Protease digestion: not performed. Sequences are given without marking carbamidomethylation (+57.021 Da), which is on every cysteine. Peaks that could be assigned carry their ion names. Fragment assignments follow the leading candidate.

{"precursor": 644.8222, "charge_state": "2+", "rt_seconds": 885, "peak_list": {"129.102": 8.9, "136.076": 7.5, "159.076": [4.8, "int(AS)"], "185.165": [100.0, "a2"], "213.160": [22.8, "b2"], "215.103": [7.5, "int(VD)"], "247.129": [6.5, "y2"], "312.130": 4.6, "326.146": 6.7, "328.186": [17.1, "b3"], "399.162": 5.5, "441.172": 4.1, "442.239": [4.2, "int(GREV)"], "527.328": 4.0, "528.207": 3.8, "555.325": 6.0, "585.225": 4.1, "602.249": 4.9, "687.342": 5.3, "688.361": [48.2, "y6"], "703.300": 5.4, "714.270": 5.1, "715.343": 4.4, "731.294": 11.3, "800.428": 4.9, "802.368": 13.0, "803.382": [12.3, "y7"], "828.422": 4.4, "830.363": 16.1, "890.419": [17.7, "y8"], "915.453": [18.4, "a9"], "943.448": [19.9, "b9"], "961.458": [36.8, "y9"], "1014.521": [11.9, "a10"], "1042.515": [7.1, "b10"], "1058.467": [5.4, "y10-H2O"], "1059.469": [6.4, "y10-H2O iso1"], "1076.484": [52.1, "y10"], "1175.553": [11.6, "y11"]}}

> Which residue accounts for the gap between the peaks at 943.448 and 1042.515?
Delta = 99.067; match: valine (V) (residue mass 99.068).

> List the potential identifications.
IVDASDGREVID - firm

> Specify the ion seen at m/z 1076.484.
The m/z 1076.484 peak is y10, meaning the last 10 residues (DASDGREVID), charge 1+.